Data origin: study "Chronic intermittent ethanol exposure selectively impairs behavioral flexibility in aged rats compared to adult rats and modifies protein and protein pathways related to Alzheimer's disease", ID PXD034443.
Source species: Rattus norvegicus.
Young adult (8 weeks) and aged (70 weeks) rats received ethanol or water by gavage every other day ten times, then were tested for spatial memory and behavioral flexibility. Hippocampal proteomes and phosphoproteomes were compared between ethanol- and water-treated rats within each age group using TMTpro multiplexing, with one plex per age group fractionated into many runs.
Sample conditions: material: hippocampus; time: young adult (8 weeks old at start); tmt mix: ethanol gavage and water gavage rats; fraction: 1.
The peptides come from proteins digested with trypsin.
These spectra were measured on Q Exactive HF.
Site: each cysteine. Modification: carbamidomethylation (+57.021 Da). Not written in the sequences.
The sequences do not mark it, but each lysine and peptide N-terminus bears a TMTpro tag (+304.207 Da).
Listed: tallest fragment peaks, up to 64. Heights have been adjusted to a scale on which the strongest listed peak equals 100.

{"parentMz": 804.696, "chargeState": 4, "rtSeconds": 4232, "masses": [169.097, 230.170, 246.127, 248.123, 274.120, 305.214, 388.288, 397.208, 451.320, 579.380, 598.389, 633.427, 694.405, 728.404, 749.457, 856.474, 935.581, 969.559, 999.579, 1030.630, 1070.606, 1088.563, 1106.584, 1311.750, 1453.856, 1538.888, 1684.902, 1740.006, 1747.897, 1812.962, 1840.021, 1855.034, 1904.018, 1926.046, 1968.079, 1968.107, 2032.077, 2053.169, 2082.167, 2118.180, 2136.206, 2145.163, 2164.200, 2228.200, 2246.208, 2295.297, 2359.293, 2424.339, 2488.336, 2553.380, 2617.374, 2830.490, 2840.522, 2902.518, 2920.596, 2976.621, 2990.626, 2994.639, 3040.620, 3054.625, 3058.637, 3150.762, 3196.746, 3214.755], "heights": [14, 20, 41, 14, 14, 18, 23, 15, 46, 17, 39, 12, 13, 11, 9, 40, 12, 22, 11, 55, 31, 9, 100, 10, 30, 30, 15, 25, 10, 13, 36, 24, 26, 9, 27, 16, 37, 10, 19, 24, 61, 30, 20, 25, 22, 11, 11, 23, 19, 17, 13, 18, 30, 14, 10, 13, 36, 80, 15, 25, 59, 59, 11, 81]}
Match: KM(+15.99)DQDKDDQITLEEFK
Estimated probability: 0.90
Alternative assignments: -
Formula: C116[13C]28H235N25[15N]8O45S
Bond coverage: 7 of 15
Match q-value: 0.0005
Protein: Hippocalcin-like protein 4 (Hpcal4, P35332)
Organism: Rattus norvegicus
Observed mass: 3214.755 Da
Peak assignments: 305.214 [intact tag], 451.320 [y_1], 598.389 [y_2], 856.474 [y_4], 935.581 [b_3-CH4SO], 969.559 [y_5], 999.579 [b_3], 1070.606 [y_6], 1311.750 [y_8], 2082.167 [b_10-CH4SO]